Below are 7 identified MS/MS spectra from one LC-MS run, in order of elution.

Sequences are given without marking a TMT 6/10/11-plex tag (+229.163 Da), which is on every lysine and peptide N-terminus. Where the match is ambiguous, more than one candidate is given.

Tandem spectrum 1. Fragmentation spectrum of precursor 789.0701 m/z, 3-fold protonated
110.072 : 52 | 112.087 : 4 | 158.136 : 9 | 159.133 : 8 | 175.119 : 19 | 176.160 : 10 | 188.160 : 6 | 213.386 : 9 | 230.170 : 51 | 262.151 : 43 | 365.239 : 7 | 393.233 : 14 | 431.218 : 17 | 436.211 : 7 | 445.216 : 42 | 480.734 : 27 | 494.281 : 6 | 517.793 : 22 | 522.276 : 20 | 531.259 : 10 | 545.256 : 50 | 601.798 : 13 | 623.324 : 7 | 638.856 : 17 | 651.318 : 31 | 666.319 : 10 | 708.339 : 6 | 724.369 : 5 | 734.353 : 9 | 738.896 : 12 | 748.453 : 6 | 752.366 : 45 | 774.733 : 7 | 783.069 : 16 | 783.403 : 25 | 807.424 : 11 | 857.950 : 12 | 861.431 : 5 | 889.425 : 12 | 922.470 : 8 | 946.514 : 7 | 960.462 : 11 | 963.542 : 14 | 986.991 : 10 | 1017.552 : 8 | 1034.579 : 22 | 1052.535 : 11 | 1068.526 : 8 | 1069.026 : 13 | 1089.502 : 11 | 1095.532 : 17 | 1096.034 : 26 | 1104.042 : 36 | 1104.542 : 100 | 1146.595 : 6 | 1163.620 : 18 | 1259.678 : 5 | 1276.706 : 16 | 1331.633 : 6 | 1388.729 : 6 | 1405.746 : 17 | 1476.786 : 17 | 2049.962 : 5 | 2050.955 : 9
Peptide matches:
1. YEETHAELEASQKESR (0.99)
Identified fragments:
y1 175.12
y2 262.15
y4 748.45
y6 963.54
y7 1034.58
y7++ 517.79
y8 1163.62
y9 1276.71
y9++ 638.86
y10 1405.75
y11 1476.79
y11++ 738.90
y12++ 807.42
y13++ 857.95
y14++ 922.47
y15++ 986.99
b1 393.23
b2 522.28
b3 651.32
b4 752.37
b5 889.43
b5++ 445.22
b6 960.46
b6++ 480.73
b7 1089.50
b7++ 545.26
b8++ 601.80
b9 1331.63
b9++ 666.32
b14++ 1052.54
y6-NH3 946.51
y7-NH3 1017.55
y8-NH3 1146.60
y9-NH3 1259.68
y10-NH3 1388.73
b4-H2O 734.35
b5-H2O++ 436.21
a1 365.24
a2 494.28
a3 623.32
a4 724.37
a5 861.43
prec-H2O+++ 783.07
prec-NH3+++ 783.40
immonium H 110.07
immonium R-NH3 112.09
tag ion 230.17

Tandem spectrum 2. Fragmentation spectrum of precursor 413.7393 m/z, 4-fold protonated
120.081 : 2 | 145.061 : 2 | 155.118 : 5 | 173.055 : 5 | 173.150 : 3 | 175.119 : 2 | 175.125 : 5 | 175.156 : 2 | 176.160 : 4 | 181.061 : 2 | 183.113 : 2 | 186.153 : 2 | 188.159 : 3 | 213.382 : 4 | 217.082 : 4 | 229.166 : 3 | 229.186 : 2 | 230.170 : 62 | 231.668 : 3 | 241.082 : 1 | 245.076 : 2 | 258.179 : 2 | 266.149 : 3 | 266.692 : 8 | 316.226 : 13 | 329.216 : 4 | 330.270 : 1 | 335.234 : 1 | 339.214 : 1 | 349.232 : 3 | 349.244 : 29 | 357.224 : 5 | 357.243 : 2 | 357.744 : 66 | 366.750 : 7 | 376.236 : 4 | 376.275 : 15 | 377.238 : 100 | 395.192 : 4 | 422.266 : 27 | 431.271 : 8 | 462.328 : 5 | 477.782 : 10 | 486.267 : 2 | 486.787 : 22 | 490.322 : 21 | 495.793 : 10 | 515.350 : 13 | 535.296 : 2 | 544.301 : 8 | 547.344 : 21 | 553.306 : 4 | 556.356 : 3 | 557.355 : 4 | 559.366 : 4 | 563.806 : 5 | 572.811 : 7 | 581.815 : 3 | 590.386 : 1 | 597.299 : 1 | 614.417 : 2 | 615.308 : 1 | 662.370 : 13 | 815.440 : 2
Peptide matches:
1. FLGDEETVRK (0.99)
Identified fragments:
y1 376.28
y2++ 266.69
y3++ 316.23
y4++ 366.75
y5++ 431.27
y6++ 495.79
y7++ 553.31
y8++ 581.82
b1 377.24
b2 490.32
b3 547.34
b4 662.37
y2-NH3 515.35
y2-NH3++ 258.18
y3-NH3 614.42
y4-H2O++ 357.74
y5-H2O++ 422.27
y6-H2O++ 486.79
y7-H2O++ 544.30
y8-H2O++ 572.81
a1 349.24
a2 462.33
int GD-CO 145.06
int GD 173.06
int DE-CO 217.08
int DE 245.08
int TVR-H2O 339.21
int TVR 357.22
int ETVR 486.27
immonium F 120.08
tag ion 230.17

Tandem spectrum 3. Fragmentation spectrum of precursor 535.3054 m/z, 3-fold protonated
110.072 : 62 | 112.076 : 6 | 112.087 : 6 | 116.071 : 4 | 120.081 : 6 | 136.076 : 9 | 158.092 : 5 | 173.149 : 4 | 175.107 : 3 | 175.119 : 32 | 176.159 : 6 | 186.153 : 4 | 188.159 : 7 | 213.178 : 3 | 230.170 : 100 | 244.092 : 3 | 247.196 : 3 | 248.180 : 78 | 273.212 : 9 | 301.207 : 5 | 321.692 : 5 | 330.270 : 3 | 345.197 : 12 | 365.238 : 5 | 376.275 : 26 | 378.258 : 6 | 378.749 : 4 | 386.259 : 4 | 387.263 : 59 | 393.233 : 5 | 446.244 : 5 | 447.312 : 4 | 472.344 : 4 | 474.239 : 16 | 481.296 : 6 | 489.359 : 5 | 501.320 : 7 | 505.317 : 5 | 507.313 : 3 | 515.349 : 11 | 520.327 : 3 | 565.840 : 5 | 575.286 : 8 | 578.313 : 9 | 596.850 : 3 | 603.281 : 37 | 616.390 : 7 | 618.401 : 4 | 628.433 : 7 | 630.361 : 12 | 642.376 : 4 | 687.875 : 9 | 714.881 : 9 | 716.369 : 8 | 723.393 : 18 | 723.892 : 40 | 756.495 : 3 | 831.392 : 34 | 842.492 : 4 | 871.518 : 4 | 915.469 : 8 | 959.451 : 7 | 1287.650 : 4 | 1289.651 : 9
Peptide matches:
1. DEEIDQLKR (0.99)
Identified fragments:
y1 175.12
y4++ 387.26
y6++ 501.32
y7++ 565.84
y8++ 630.36
b1 345.20
b2 474.24
b3 603.28
b4 716.37
b5 831.39
b6 959.45
y1-NH3 158.09
y2-NH3 515.35
y3-NH3 628.43
y4-NH3 756.50
y4-NH3++ 378.75
y5-NH3 871.52
a2 446.24
a3 575.29
immonium R-NH3 112.09
tag ion 230.17

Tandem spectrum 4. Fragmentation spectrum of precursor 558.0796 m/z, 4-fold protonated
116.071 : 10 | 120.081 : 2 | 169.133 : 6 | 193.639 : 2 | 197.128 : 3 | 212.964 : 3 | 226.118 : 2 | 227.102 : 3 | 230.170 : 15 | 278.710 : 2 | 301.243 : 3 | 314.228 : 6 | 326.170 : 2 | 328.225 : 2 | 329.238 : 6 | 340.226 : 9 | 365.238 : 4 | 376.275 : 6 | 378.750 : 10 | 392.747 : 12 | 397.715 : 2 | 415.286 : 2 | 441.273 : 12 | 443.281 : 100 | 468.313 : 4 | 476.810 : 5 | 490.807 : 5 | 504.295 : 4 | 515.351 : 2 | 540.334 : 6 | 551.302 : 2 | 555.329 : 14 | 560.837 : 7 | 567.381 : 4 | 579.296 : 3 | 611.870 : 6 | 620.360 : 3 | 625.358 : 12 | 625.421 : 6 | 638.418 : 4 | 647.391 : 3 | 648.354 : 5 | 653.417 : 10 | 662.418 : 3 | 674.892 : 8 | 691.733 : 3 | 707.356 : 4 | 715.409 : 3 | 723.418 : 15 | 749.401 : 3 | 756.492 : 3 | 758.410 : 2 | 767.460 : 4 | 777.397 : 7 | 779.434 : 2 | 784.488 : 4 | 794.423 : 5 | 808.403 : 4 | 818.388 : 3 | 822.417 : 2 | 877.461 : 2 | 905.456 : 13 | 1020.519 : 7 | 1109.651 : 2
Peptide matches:
1. RVVAEPVELAQEFRK (0.99)
Identified fragments:
y1 376.28
y3++ 340.23
y6++ 504.30
y7++ 560.84
y8++ 625.36
y9++ 674.89
y10++ 723.42
b1++ 193.64
b4++ 328.23
b5 784.49
b5++ 392.75
b6++ 441.27
b7++ 490.81
b8 1109.65
b8++ 555.33
b9++ 611.87
b10++ 647.39
y2-NH3 515.35
y3-NH3 662.42
b2-NH3 468.31
b3-NH3 567.38
b4-NH3 638.42
b5-NH3 767.46
a5 756.49
int EPV 326.17
immonium F 120.08
tag ion 230.17

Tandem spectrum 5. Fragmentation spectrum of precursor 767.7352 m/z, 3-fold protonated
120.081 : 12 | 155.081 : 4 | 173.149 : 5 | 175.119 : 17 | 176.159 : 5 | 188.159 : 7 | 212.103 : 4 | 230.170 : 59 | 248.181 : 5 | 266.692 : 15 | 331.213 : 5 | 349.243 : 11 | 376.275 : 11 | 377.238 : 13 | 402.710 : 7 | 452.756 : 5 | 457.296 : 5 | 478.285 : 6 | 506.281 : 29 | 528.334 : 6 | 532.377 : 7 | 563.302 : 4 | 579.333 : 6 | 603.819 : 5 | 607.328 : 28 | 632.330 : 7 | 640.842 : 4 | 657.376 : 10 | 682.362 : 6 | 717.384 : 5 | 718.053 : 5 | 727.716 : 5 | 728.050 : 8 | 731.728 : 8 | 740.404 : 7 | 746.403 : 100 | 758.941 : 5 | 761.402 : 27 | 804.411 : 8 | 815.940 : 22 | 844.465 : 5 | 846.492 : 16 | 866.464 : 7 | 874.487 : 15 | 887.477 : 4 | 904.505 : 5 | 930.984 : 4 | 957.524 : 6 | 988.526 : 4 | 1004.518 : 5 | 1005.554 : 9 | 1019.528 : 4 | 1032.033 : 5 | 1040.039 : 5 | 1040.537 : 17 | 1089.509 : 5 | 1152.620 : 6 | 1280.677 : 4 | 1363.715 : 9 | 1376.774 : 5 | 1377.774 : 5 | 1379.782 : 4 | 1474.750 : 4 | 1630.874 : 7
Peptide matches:
1. FETPGIM(ox)QFTNEEKR (0.99)
Identified fragments:
y1 175.12
y2 532.38
y2++ 266.69
y3++ 331.21
y5 904.51
y5++ 452.76
y6 1005.55
y7 1152.62
y8 1280.68
y8++ 640.84
b1 377.24
b2 506.28
b3 607.33
b5 761.40
b6 874.49
y5-NH3 887.48
y6-NH3 988.53
y8-NH3++ 632.33
y9-CH4SO 1363.72
y12-CH4SO 1630.87
b7-CH4SO 957.52
a1 349.24
a2 478.29
a3 579.33
a6 846.49
prec-CH4SO+++ 746.40
immonium F 120.08
tag ion 230.17

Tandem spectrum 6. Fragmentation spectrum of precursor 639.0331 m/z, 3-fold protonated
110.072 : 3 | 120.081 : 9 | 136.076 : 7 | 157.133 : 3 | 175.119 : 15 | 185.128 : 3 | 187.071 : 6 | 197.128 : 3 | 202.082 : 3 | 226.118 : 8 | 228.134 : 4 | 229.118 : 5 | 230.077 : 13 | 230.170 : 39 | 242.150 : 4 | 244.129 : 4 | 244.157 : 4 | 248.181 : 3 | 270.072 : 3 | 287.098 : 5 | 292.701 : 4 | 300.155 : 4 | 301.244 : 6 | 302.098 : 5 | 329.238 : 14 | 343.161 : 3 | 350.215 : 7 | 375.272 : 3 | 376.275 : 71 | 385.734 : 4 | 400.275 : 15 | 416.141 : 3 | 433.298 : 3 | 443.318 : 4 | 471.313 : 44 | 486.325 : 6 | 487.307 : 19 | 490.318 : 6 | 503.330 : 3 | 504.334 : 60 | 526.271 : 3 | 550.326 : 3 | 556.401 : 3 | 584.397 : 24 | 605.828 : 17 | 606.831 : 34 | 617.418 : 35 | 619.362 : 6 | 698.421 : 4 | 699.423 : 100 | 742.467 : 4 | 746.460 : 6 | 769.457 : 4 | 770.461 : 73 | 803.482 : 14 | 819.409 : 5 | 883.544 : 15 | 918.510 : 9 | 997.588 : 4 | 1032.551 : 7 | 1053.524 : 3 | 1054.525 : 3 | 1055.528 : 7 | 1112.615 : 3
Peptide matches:
1. VAAIDALNDGELQK (0.99)
Identified fragments:
y1 376.28
y2 504.33
y3 617.42
y4 746.46
y5 803.48
y6 918.51
y7 1032.55
b1 329.24
b2 400.28
b3 471.31
b4 584.40
b5 699.42
b6 770.46
b7 883.54
b8 997.59
b9 1112.62
y2-H2O 486.33
y2-NH3 487.31
y2-NH3++ 244.16
a1 301.24
a3 443.32
a4 556.40
a6 742.47
int AI-CO 157.13
int AI 185.13
int DA 187.07
int ND-CO 202.08
int LN 228.13
int ID 229.12
int ND 230.08
int LQ 242.15
int NDG 287.10
int AID 300.16
int DGE 302.10
int LND 343.16
int NDGE 416.14
tag ion 230.17

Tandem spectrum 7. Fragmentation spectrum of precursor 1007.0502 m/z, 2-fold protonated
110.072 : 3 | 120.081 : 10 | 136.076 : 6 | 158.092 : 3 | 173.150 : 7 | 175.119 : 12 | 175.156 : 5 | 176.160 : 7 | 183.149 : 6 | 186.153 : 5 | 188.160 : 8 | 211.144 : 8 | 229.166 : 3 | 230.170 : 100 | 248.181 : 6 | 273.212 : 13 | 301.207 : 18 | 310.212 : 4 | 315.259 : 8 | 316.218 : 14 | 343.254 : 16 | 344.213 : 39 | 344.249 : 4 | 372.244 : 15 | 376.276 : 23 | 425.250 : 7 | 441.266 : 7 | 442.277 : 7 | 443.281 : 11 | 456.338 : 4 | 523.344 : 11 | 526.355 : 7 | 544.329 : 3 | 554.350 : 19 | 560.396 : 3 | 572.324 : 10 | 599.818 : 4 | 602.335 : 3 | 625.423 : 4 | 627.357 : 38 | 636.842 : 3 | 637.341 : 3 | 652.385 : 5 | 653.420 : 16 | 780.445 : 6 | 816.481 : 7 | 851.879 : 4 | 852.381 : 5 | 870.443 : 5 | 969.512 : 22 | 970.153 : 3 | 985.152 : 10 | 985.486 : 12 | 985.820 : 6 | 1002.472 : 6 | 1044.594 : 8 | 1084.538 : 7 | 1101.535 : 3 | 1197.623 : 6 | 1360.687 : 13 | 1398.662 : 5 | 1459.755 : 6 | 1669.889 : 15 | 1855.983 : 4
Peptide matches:
1. NPLVYLDVGADGQPLGR (0.99)
Identified fragments:
y1 175.12
y4 442.28
y6 627.36
y9 870.44
y10 969.51
y11 1084.54
y12 1197.62
y13 1360.69
y14 1459.76
y16 1669.89
b1 344.21
b2 441.27
b3 554.35
b4 653.42
b5 816.48
b7 1044.59
y1-NH3 158.09
y4-NH3 425.25
a1 316.22
a3 526.36
a4 625.42
int PL-CO 183.15
int PL 211.14
int PLV 310.21
immonium Y 136.08
tag ion 230.17

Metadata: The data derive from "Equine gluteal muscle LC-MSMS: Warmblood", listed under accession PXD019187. The sample was sourced from Equus caballus. Recorded for this sample: strain: Warmblood; material: gluteus medius muscle; mixed groups: myofibrillar myopathy and control horses in one TMT10 set; extract: RIPA buffer protein extract, tryptic peptides. Enzymatic digestion was performed using trypsin. Data acquired on Q Exactive HF.